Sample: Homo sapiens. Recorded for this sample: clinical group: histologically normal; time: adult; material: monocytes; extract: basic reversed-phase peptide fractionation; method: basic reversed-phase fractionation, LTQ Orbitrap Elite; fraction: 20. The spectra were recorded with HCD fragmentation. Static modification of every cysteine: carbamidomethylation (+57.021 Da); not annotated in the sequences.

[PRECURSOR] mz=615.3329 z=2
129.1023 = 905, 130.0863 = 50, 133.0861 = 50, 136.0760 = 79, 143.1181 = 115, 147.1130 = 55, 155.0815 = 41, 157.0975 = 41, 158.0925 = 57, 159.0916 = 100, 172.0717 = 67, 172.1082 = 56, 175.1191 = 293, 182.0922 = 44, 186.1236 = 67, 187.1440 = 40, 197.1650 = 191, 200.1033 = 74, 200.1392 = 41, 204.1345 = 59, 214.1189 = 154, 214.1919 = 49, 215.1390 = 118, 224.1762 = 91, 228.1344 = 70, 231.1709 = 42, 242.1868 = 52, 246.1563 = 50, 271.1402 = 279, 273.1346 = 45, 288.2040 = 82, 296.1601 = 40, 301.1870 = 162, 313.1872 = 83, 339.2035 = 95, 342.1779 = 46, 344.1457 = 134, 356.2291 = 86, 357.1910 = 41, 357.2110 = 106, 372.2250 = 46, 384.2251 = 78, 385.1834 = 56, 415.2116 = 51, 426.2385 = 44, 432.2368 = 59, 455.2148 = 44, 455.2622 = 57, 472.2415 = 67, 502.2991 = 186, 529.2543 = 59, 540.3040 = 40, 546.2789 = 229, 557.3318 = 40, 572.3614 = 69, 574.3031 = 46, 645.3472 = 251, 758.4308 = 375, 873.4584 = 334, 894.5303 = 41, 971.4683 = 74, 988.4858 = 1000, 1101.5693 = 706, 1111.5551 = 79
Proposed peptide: KLDDLVNWAR, probability 99%
Calculated monoisotopic mass: 1228.6564 Da
Error: -4.2 ppm
Bond coverage: 9 of 9
Protein: NADH dehydrogenase [ubiquinone] iron-sulfur protein 7, mitochondrial (NDUFS7, O75251)
Identified fragments:
y1-NH3: 158.0925
Imm-W: 159.0916
y1: 175.1191
int(VN-CO): 186.1236
int(VN): 214.1189
a2: 214.1919
b2-H2O: 224.1762
b2: 242.1868
y2: 246.1563
b3-H2O: 339.2035
int(LDD): 344.1457
b3: 357.2110
y3-NH3: 415.2116
y3: 432.2368
b4-NH3: 455.2148
b4: 472.2415
y4-NH3: 529.2543
y4: 546.2789
y5: 645.3472
y6: 758.4308
y7: 873.4584
y8-NH3: 971.4683
y8: 988.4858
y9: 1101.5693